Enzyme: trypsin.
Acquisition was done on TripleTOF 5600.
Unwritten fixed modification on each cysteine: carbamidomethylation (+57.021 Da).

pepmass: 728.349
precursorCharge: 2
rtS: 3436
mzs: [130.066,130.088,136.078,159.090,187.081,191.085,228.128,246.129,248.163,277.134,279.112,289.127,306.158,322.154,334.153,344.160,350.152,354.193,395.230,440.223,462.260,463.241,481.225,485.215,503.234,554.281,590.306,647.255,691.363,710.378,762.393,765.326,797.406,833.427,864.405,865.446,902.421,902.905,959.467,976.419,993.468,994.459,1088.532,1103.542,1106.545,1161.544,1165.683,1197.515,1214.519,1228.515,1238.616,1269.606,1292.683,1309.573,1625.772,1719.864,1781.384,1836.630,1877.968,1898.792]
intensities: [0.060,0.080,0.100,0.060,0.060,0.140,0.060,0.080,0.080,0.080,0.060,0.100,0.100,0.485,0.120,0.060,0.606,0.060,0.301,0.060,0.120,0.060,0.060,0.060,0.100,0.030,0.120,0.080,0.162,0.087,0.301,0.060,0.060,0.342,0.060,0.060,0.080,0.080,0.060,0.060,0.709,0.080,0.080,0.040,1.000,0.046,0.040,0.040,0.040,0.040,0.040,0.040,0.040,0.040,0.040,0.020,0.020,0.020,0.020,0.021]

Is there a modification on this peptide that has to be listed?
None.

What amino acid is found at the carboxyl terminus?
K, lysine.

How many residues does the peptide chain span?
12 residues in total.

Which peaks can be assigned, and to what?
y10+ = 1106.545, y9+ = 993.468, b2+ = 350.152, a2+ = 322.154, y8+ = 833.427, y7+ = 762.393, y6+ = 691.363, y4+ = 462.260, y5+ = 590.306, immonium Y = 136.078, y1-NH3+ = 130.088, b8+ = 994.459, y10-H2O+ = 1088.532, immonium W = 159.090, b3+ = 463.241, b6+ = 765.326, b8-H2O+ = 976.419, b11+ = 1309.573

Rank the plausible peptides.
{"YWLCAATQDSIK": "99%"}

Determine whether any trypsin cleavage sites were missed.
None were missed.